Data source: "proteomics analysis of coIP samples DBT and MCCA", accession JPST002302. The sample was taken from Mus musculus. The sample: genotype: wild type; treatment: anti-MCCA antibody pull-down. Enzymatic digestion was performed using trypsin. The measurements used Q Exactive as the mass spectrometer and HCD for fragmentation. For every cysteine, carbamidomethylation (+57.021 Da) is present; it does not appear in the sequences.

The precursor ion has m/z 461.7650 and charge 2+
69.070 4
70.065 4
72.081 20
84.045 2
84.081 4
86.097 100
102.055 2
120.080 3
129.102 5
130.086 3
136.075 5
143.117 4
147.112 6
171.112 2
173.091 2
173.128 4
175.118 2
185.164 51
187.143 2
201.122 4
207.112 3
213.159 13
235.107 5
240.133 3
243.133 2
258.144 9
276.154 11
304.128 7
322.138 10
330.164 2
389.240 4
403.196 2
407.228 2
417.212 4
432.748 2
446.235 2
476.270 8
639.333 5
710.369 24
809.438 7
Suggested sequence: IVAYSIEK
Match probability: 99%
Modifications: none; Chemical formula: C43H71N9O13; Precursor mass error: -1.8 ppm; Share of listed intensity explained: 91%; Bonds covered: 7 of 7; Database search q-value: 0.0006; Protein: Titin (Ttn, A2ASS6); Location: 29675-29682; Protein's organism: Mus musculus; Measured neutral mass: 921.515 Da
Peak annotations: 147.112 [y1] | 276.154 [y2] | 389.240 [y3] | 476.270 [y4] | 639.333 [y5] | 710.369 [y6] | 809.438 [y7] | 213.159 [b2] | 129.102 [y1-H2O] | 130.086 [y1-NH3] | 258.144 [y2-H2O] | 185.164 [a2] | 143.117 [internal-VA-CO] | 171.112 [internal-VA] | 173.128 [internal-SI-CO] | 201.122 [internal-SI] | 207.112 [internal-AY-CO] | 235.107 [internal-AY] | 243.133 [internal-IE] | 304.128 [internal-AYS-H2O] | 322.138 [internal-AYS] | 330.164 [internal-SIE] | 72.081 [immonium V] | 84.045 [immonium E-H2O] | 84.081 [immonium K-NH3] | 86.097 [immonium L/I] | 102.055 [immonium E] | 136.075 [immonium Y]